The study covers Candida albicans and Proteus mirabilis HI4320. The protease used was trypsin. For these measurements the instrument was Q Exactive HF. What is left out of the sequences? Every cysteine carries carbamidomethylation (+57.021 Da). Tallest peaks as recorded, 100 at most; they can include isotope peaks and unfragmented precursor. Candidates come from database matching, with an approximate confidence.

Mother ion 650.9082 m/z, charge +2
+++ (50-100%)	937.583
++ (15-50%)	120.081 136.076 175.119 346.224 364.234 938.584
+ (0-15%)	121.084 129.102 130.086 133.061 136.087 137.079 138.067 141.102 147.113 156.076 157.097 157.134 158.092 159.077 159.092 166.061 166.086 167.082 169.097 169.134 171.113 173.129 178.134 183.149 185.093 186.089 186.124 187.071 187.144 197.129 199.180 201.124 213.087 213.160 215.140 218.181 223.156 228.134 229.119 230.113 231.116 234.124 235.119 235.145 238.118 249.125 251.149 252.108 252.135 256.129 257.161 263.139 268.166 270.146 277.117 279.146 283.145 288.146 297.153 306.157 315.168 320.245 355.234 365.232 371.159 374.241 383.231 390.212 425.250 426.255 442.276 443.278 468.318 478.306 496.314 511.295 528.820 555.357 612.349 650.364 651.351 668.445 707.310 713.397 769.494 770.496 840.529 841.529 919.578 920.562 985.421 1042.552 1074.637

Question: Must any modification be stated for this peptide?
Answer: No reportable modification.

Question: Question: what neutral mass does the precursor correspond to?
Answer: Evaluating 2 × (m/z − 1.00728) gives 1299.802 Da.

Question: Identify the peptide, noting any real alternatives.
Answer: {"ILHPATLLPAVR": "99%"}

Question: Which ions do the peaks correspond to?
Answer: int(PA-CO) 141.102, y1-NH3+ 158.092, int(PA) 169.097, int(AV) 171.113, y1+ 175.119, int(TL-CO) 187.144, int(TL-H2O) 197.129, a2+ 199.180, int(TL) 215.140, int(LH-CO) 223.156, int(HP) 235.119, int(LH) 251.149, int(PAT-H2O) 252.135, y2-NH3+ 257.161, int(PAV) 268.166, int(PAT) 270.146, int(HPA) 306.157, b3-H2O+ 346.224, b3+ 364.234, int(PATL) 383.231, y4-NH3+ 425.250, y4-NH3+ M+1 426.255, y4+ 442.276, y4+ M+1 443.278, int(PATLL) 496.314, y10-H2O++ 528.820, y5+ 555.357, y6+ 668.445, y7+ 769.494, y7+ M+1 770.496, y8+ 840.529, y8+ M+1 841.529, y9-H2O+ 919.578, y9-NH3+ 920.562, y9+ 937.583, y9+ M+1 938.584, y10+ 1074.637

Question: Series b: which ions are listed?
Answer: b3.

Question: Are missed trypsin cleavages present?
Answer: No, none.

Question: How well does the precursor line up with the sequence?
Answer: A theoretical m/z of 650.9086 puts the error at -0.6 ppm.

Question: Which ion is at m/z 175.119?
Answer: m/z 175.119, ion y1+, the last residue (R), charge 1+.